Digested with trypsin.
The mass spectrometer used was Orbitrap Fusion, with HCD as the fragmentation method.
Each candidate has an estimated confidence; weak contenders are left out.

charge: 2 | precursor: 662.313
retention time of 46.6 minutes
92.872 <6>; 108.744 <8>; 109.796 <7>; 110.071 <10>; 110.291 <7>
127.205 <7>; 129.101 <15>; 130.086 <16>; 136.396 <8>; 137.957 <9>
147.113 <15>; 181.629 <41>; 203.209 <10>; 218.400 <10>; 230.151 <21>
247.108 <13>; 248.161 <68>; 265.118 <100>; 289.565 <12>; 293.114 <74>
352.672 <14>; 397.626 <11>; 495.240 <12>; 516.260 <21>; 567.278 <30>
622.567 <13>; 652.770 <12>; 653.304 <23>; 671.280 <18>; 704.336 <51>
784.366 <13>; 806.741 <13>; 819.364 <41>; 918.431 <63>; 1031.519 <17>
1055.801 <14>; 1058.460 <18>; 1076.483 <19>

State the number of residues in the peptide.
The peptide has 11 residues.

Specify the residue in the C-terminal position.
Lysine, i.e. K.

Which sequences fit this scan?
- EYIVDHGFDTK (very high, 99%)

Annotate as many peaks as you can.
147.11 = y1 +K; 248.16 = y2 +T; 567.28 = y5 +GFD; 704.34 = y6 +H; 352.67 = y6^2; 819.36 = y7 +D; 918.43 = y8 +V; 1031.52 = y9 +I; 516.26 = y9^2; 293.11 = b2 +EY; 129.10 = y1-18; 130.09 = y1-17; 230.15 = y2-18; 1058.46 = b9-18; 265.12 = a2; 653.30 = parent-18^2; 110.07 = immonium H